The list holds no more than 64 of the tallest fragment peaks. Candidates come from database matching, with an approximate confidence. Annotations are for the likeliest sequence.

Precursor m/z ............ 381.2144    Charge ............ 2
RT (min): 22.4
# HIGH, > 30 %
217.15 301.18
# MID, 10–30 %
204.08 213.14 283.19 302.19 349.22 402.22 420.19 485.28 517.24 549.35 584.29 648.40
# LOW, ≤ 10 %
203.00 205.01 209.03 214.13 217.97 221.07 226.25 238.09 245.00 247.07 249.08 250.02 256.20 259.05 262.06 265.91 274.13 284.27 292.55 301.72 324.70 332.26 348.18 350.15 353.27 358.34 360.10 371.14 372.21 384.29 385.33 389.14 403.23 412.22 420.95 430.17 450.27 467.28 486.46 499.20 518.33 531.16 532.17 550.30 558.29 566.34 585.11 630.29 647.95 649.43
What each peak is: 204.08 -> y2 +GK, 301.18 -> y3 +P, 402.22 -> y4 +T, 549.35 -> y5 +M(ox), 648.40 -> y6 +V, 213.14 -> b2 +LV, 558.29 -> b5 +M(ox)TP, 283.19 -> y3-H2O, 384.29 -> y4-H2O, 630.29 -> y6-H2O, 385.33 -> y4-H2O 13C, 403.23 -> y4 13C, 550.30 -> y5 13C, 649.43 -> y6 13C
Possible identities:
  LVM(ox)TPGK	99%
Modifications: oxidation on M3
Molecular formula: C33H60N8O10S
Explained intensity: 44%
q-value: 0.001
Observed mass: 760.414 Da
Order taken from the database: G6-K7

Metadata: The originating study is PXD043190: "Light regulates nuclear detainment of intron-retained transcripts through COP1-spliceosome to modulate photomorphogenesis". The sample under study is from Arabidopsis thaliana. Experimental condition: genotype: DCS5 overexpression (YFP tag); treatment: immunoprecipitation bait DCS5 (YFP tag). The digest was prepared with trypsin. Recorded with HCD fragmentation (instrument: Orbitrap Fusion). The fragment scans are low resolution (about ±0.5 m/z).